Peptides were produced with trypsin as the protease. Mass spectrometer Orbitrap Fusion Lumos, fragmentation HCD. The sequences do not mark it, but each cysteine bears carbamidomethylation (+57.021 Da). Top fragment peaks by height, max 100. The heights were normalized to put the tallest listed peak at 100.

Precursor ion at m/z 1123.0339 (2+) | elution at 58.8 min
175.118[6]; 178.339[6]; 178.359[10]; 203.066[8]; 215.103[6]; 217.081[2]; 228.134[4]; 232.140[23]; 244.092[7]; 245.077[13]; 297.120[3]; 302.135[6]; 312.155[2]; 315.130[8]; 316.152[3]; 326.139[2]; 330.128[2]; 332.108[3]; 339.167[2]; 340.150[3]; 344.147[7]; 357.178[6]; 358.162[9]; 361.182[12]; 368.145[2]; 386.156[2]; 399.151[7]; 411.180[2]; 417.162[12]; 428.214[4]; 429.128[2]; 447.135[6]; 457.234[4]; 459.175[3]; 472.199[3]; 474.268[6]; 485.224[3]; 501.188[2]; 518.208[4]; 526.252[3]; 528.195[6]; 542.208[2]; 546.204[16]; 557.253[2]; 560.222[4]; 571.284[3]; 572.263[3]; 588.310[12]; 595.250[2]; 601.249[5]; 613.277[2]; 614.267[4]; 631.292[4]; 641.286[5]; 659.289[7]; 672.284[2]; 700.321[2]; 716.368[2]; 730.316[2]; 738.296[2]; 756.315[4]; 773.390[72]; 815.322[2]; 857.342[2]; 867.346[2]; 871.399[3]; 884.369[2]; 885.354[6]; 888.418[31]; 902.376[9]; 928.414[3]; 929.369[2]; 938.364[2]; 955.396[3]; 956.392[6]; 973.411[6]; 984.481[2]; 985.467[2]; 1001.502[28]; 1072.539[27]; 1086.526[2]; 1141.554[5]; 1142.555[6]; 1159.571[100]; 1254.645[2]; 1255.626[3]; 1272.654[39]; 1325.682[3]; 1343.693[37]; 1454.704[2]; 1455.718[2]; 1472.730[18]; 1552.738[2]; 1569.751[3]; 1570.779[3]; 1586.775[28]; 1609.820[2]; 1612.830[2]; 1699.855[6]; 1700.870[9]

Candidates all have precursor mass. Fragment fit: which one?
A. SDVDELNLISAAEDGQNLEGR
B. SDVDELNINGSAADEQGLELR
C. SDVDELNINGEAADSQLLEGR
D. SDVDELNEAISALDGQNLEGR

Choice D, SDVDELNEAISALDGQNLEGR. Matched b and y ions per candidate: 17 for A, 9 for B, 12 for C and 23 for D.

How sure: 0.99
Peak labels: 175.118 [y1]; 203.066 [b2]; 215.103 [internal DV]; 217.081 [internal DE-CO]; 228.134 [internal LN]; 232.140 [y2]; 244.092 [internal NE]; 245.077 [internal DE]; 297.120 [internal NEA-H2O]; 302.135 [b3]; 315.130 [internal NEA]; 330.128 [internal DVD]; 339.167 [internal ELN-H2O]; 340.150 [internal DEL-H2O]; 344.147 [internal VDE]; 357.178 [internal ELN]; 358.162 [internal DEL]; 361.182 [y3]; 399.151 [b4-H2O]; 417.162 [b4]; 428.214 [internal LNEA]; 459.175 [internal DVDE]; 474.268 [y4]; 518.208 [a5]; 528.195 [b5-H2O]; 546.204 [b5]; 571.284 [y5-NH3]; 588.310 [y5]; 631.292 [a6]; 659.289 [b6]; 716.368 [y6]; 773.390 [y7]; 871.399 [y8-NH3]; 884.369 [b8-H2O]; 885.354 [b8-NH3]; 888.418 [y8]; 902.376 [b8]; 955.396 [b9-H2O]; 956.392 [b9-NH3]; 973.411 [b9]; 984.481 [y9-NH3]; 1001.502 [y9]; 1072.539 [y10]; 1141.554 [y11-H2O]; 1142.555 [y11-H2O iso1]; 1159.571 [y11]; 1254.645 [y12-H2O]; 1255.626 [y12-NH3]; 1272.654 [y12]; 1325.682 [y13-H2O]; 1343.693 [y13]; 1455.718 [y14-NH3]; 1472.730 [y14]; 1569.751 [y15-NH3]; 1586.775 [y15]; 1699.855 [y16]; 1700.870 [y16 iso1]